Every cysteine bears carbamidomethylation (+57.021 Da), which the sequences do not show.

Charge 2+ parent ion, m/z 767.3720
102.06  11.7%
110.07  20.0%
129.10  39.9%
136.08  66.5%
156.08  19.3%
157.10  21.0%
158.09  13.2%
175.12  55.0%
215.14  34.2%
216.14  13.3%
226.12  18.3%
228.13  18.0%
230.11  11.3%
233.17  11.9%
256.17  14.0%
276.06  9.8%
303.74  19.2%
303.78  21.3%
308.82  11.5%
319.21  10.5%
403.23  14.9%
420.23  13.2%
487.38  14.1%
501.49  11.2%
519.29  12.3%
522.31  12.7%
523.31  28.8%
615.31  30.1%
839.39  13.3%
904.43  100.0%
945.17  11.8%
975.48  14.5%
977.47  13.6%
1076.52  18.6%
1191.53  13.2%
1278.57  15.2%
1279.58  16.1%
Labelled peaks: y1 175.12 | y4 420.23 | y5 519.29 | y8 904.43 | y9 975.48 | y10 1076.52 | y11 1191.53 | y12 1278.57 | b2 157.10 | b3 256.17 | y1-17 158.09 | a2 129.10 | internal-PQ 226.12
Proposed sequence: GVVSDTAPQCVSSAR 0.99
Formula: C61H104N20O24S; Monoisotopic mass: 1532.7253 Da; Backbone bonds with an ion: 9 of 14; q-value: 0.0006; From protein: 2-hydroxyacyl-CoA lyase (Hacl, Q7K3B7); Residues whose order the peaks leave open: G1-V2, P8-C10, S12-A14

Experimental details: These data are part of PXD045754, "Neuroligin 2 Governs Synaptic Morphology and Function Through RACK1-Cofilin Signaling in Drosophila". This sample is of Drosophila melanogaster origin. Conditions of this sample: extract: affinity pull-down. Protease: trypsin. Precursors were fragmented using HCD; instrument: Q Exactive.